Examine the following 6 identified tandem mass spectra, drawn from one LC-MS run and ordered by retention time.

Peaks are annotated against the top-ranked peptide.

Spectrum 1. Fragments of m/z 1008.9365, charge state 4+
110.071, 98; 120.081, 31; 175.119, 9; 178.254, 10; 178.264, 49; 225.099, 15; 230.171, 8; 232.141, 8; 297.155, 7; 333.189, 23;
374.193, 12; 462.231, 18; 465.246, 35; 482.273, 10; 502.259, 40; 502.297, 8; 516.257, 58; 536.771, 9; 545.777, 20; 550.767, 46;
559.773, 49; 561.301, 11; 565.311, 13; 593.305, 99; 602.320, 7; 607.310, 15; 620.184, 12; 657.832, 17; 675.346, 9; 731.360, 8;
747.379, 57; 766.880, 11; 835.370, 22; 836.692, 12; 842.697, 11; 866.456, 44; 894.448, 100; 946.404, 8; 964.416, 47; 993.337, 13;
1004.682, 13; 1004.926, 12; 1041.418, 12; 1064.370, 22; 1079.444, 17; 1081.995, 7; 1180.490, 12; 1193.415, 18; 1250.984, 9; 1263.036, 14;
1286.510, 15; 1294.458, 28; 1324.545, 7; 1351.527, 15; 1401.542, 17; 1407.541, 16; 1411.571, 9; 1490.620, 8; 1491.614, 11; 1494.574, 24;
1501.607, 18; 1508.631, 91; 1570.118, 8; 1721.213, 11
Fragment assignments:
y1+ +R 175.12
y2+ +G 232.14
y3+ +T 333.19
y4+ +E 462.23
y5+ +V 561.30
y6+ +N 675.35
y7+ +C[+57.0215] 835.37
y8+ +E 964.42
y9+ +D 1079.44
y10+ +T 1180.49
y12+ +GS 1324.55
y13+ +S 1411.57
y14+ +P 1508.63
y22++ 1250.98
y23++ +A 1286.51
y25++ +TE 1401.54
y27++ +SL 1501.61
b1+ +[+304.2071]-C[+57.0215] 465.25
b2+ +Q 593.31
b4+ +PG 747.38
b5+ +F 894.45
b6++ +H 516.26
b7++ +S 559.77
b10++ +LTE 731.36
b11++ +A 766.88
b16++ 1082.00
b19++ +SC[+57.0215]D 1263.04
y8-H2O+ 946.40
y14-H2O+ 1490.62
y14-NH3+ 1491.61
b7-H2O++ 550.77
b8-H2O++ 607.31
b9-H2O++ 657.83
a2+ 565.31
a5+ 866.46
p-NH3++++ 1004.68
int HS 225.10
int PC[+57.0215]SC[+57.0215]D 620.18
imm. H 110.07
imm. F 120.08
p-NH3++++ M+1 1004.93
First choice: [+304.2071]-C[+57.0215]QPGFHSLTEAGC[+57.0215]RPC[+57.0215]SC[+57.0215]DPSGSTDEC[+57.0215]NVETGR [99%]

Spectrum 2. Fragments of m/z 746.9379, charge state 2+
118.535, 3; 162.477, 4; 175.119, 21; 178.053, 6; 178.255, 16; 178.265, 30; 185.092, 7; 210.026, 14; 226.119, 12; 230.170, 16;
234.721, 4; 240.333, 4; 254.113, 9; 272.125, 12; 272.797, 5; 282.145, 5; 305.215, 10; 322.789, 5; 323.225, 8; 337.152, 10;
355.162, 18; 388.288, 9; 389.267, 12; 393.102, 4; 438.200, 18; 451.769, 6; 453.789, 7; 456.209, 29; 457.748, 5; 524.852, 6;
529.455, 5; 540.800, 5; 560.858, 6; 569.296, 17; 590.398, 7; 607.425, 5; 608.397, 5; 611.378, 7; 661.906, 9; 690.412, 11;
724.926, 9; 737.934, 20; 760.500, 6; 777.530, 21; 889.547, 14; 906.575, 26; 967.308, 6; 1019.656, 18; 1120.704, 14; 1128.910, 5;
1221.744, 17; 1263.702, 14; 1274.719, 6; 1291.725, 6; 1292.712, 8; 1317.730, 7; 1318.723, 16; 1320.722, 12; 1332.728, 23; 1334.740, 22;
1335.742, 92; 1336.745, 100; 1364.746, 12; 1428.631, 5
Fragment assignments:
y1+ +R 175.12
y2+ +K[+304.2071] 607.43
y4+ +AV 777.53
y5+ +E 906.58
y5++ 453.79
y6+ +I 1019.66
y7+ +T 1120.70
y7++ 560.86
y8+ +T 1221.74
y8++ 611.38
y9++ +T 661.91
y10++ +G 690.41
b3+ +[+42.0106]-AGT 272.13
y2-NH3+ 590.40
y4-NH3+ 760.50
y5-NH3+ 889.55
b3-H2O+ 254.11
b4-H2O+ 355.16
b5-H2O+ 456.21
b6-H2O+ 569.30
p-H2O++ 737.93
intact tag 305.22
First choice: [+42.0106]-AGTTTIEAVK[+304.2071]R [99%]

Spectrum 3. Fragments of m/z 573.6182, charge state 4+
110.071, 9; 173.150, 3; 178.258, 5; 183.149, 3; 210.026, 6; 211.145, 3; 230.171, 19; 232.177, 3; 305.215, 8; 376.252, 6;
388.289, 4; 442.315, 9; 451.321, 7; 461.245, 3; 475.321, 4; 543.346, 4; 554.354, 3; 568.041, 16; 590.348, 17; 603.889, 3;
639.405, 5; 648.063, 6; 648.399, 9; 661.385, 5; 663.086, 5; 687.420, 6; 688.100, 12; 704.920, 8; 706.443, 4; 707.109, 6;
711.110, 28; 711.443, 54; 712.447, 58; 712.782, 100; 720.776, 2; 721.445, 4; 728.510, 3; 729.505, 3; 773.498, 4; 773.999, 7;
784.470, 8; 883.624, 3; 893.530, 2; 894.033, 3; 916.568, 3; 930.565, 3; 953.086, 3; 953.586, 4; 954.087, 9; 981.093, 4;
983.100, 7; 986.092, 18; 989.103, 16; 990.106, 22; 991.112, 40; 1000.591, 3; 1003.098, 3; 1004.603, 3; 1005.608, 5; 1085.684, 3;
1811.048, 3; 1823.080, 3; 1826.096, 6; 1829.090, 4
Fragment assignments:
y1+ +K[+304.2071] 451.32
y2+ +K[+304.2071] 883.62
y2++ 442.32
y4+ +SD 1085.68
y4++ 543.35
y7+++ +ALK[+304.2071] 568.04
y9+++ +VD 639.41
b1+ +[+304.2071]-A 376.25
b2+ +V 475.32
b3+ +D 590.35
b4+ +A 661.39
b6++ +LK[+304.2071] 603.89
b8++ +SD 704.92
intact tag 305.22
First choice: [+304.2071]-AVDALK[+304.2071]SDK[+304.2071]K[+304.2071] [90%]

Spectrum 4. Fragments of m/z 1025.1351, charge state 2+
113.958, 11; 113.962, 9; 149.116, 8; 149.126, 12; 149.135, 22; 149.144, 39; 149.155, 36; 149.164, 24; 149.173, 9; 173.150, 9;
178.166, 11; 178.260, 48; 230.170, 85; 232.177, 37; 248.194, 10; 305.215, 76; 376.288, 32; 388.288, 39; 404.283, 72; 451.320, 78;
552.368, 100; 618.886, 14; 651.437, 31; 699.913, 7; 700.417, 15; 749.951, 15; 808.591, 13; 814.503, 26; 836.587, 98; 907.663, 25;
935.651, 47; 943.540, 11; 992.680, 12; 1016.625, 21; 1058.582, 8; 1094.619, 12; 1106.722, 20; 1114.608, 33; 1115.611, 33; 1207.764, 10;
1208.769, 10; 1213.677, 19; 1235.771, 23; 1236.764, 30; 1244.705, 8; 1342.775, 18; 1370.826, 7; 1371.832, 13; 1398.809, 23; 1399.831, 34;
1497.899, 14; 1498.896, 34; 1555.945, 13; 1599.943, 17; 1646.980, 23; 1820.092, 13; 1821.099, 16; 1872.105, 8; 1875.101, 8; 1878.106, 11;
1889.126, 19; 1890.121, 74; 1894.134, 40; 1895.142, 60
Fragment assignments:
y1+ +K[+304.2071] 451.32
y2+ +T 552.37
y3+ +V 651.44
y4+ +Y 814.50
y5+ +E 943.54
y7+ +GN 1114.61
y8+ +V 1213.68
b1+ +[+304.2071]-V 404.28
b2+ +K[+304.2071] 836.59
b3+ +V 935.65
b4+ +G 992.68
b5+ +N 1106.72
b6+ +E 1235.77
b7+ +Y 1398.81
b7++ 699.91
b8+ +V 1497.90
a1+ 376.29
a2+ 808.59
a3+ 907.66
a6+ 1207.76
a7+ 1370.83
p-NH3++ 1016.63
intact tag 305.22
y7+ M+1 1115.61
a6+ M+1 1208.77
b6+ M+1 1236.76
First choice: [+304.2071]-VK[+304.2071]VGNEYVTK[+304.2071] [99%]

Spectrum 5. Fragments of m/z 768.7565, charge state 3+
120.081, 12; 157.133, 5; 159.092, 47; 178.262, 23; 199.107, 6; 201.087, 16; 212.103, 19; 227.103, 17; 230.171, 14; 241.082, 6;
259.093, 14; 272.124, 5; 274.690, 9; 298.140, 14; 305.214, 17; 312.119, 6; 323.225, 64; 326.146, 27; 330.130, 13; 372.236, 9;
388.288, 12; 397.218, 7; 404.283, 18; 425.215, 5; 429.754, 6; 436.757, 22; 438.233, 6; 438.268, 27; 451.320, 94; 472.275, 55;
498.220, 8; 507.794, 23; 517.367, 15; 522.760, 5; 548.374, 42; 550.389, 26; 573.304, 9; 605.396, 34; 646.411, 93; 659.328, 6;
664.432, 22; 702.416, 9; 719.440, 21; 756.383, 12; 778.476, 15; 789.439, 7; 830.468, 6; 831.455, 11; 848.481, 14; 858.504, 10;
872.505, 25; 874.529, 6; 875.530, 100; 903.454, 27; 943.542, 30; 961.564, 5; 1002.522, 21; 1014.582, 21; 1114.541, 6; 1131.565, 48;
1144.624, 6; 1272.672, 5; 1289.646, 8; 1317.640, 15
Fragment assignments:
y1+ +K[+304.2071] 451.32
y2+ +P 548.37
y2++ 274.69
y3+ +G 605.40
y4+ +N 719.44
y5+ +E 848.48
y6+ +L 961.56
b1+ +[+304.2071]-V 404.28
b2+ +L 517.37
b3+ +E 646.41
b5+ +PE 872.51
b6+ +A 943.54
b7+ +A 1014.58
b9+ +EE 1272.67
y4-NH3+ 702.42
y5-H2O+ 830.47
y5-NH3+ 831.46
y8-NH3+ 1144.62
int EP-CO 199.11
int EA 201.09
int EP 227.10
int EE-H2O 241.08
int EE 259.09
int EAA 272.12
int PEA 298.14
int AEE-H2O 312.12
int AEE 330.13
int PEAAE 498.22
intact tag 305.21
First choice: [+304.2071]-VLEPEAAEEALENGPK[+304.2071] [99%]

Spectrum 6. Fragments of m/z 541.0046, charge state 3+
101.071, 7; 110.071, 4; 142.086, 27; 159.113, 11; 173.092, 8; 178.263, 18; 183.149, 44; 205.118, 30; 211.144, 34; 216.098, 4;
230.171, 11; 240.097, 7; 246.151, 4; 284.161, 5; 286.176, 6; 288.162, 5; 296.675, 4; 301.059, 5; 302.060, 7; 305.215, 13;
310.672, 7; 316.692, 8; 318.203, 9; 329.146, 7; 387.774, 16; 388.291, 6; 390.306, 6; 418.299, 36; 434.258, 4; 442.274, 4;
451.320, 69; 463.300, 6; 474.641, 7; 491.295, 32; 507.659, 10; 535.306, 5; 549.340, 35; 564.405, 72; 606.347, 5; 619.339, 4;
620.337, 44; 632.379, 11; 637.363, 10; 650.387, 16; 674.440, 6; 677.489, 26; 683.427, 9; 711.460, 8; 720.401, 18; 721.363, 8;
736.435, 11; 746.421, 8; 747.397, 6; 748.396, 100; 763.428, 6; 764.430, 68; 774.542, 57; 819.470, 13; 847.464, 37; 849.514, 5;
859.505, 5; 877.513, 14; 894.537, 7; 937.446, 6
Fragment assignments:
y1+ +K[+304.2071] 451.32
y2+ +I 564.41
y3+ +L 677.49
y4+ +P 774.54
y4++ 387.77
b1+ +[+304.2071]-W 491.30
b2+ +E 620.34
b3+ +Q 748.40
b4+ +V 847.46
a1+ 463.30
a3+ 720.40
a4+ 819.47
int PL-CO 183.15
int PL 211.14
imm. Q 101.07
intact tag 305.22
First choice: [+304.2071]-WEQVPLIK[+304.2071] [99%]

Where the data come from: The sample is from Mus musculus. Sample details: material: heart. The protease here was trypsin. The instrument in this experiment was Orbitrap Fusion Lumos; ions were fragmented by HCD.